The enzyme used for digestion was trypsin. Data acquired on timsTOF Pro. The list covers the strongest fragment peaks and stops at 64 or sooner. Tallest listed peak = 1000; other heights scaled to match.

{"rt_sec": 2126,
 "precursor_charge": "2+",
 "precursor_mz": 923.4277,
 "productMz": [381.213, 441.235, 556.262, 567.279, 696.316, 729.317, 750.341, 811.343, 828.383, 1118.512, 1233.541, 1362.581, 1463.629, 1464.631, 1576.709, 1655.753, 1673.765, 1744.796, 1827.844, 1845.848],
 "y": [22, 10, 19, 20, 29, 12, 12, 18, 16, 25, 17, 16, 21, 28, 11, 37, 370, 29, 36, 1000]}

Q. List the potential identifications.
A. TAPLTEDGHIDEGEYAK (0.99)

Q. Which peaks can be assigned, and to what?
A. 381.213 (y3); 567.279 (y5); 696.316 (y6); 811.343 (y7); 1118.512 (y10); 1233.541 (y11); 1362.581 (y12); 1463.629 (y13); 1576.709 (y14); 1673.765 (y15); 1744.796 (y16); 1655.753 (y15-H2O); 828.383 (y15-H2O^2); 1845.848 (p); 441.235 (int(PLTE)); 556.262 (int(PLTED)); 1464.631 (y13+i)

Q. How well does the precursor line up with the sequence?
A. The expected m/z is 923.4287, making the error -1.1 ppm.

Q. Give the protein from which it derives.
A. Uncharacterized protein (CCNA_01520, A0A0H3C9L7), residues 30 to 46.